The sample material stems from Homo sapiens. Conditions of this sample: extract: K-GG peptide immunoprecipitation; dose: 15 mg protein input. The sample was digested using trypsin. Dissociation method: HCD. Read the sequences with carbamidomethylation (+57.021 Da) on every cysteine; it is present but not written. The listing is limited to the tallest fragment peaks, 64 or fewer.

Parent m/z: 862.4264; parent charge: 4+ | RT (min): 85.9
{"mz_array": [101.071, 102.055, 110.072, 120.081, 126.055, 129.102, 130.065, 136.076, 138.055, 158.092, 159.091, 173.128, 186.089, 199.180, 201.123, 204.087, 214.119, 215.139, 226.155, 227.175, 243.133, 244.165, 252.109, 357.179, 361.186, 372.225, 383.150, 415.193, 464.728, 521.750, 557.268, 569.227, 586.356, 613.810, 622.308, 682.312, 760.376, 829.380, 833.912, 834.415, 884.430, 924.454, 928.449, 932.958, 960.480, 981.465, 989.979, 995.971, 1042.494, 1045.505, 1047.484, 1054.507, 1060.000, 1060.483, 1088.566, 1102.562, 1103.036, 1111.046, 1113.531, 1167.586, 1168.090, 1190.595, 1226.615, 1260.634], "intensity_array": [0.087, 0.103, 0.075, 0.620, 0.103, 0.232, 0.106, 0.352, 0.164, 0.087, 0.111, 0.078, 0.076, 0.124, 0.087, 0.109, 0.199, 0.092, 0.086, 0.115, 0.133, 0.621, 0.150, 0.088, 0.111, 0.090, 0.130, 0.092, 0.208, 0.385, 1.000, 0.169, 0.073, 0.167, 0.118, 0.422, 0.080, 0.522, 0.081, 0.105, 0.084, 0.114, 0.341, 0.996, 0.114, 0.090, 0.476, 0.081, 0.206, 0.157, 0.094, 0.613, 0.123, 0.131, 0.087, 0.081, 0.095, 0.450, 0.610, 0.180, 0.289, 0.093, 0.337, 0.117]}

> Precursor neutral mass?
Mass (neutral) 3445.676 Da, computed as (m/z − 1.00728) × 4.

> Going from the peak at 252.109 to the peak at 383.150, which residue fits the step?
For a gap of 131.041, the match is methionine (M), with residue mass 131.040.

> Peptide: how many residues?
Its length is 29 residues.

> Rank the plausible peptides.
  NHMWIFVNALIENPTFDSQTKENMTLQPK (99%)

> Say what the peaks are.
244.165 = y2; 372.225 = y3; 586.356 = y5; 960.480 = y8; 1088.566 = y9; 760.376 = y13^2+; 833.912 = y14^2+; 884.430 = y15^2+; 932.958 = y16^2+; 622.308 = y16^3+; 989.979 = y17^2+; 1054.507 = y18^2+; 1111.046 = y19^2+; 1167.586 = y20^2+; 252.109 = b2; 383.150 = b3; 569.227 = b4; 682.312 = b5; 829.380 = b6; 415.193 = b6^2+; 928.449 = b7; 464.728 = b7^2+; 1042.494 = b8; 521.750 = b8^2+; 1113.531 = b9; 557.268 = b9^2+; 1226.615 = b10; 613.810 = b10^2+; 129.102 = y1-H2O; 226.155 = y2-H2O; 981.465 = y17-NH3^2+; 1045.505 = y18-H2O^2+; 158.092 = int. NA-CO; 186.089 = int. NA; 199.180 = int. LI-CO; 214.119 = int. VN; 215.139 = int. TL; 227.175 = int. LI; 243.133 = int. IE; 357.179 = int. IEN; 361.186 = int. FVN; 101.071 = imm. Q; 102.055 = imm. E; 110.072 = imm. H; 120.081 = imm. F; 159.091 = imm. W; 834.415 = y14^2+ isotope; 1168.090 = y20^2+ isotope

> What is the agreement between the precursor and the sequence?
Theoretical m/z = 862.4272, thus error = -1.0 ppm.

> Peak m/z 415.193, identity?
For m/z 415.193, the assignment is b6^2+: the first 6 residues (NHMWIF), charge 2+.

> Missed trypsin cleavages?
n = 1; after K21.